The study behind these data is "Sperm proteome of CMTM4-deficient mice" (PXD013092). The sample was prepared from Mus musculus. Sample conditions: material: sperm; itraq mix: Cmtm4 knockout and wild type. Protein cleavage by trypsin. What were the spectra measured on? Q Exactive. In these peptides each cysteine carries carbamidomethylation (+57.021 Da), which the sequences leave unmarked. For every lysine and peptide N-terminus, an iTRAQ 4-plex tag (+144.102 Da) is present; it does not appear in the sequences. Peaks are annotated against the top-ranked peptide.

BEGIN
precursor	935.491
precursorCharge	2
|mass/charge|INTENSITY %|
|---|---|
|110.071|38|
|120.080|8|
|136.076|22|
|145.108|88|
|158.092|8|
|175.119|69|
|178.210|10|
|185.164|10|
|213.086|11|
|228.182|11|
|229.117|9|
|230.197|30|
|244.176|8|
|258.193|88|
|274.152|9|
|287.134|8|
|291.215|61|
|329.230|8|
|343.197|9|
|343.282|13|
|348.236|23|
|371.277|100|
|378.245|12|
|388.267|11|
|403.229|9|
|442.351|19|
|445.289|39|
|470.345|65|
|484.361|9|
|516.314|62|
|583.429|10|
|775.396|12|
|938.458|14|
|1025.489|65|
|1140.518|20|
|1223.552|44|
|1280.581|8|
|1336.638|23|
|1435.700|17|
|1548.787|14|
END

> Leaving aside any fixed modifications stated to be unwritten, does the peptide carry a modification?
Yes, oxidation on M5.

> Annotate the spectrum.
y1	175.119
y3	403.229
y4	516.314
y7	775.396
y8	938.458
y9	1025.489
y10	1140.518
b1	258.193
b2	371.277
b3	470.345
b4	583.429
y1-NH3	158.092
y2-NH3	287.134
y11-CH4SO	1223.552
y12-CH4SO	1336.638
y13-CH4SO	1435.700
y14-CH4SO	1548.787
a1	230.197
a2	343.282
a3	442.351
int. DL	229.117
Imm-Y	136.076
cleaved tag	145.108

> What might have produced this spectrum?
1. IIVIM(ox)DSYGSDLVER [almost certain]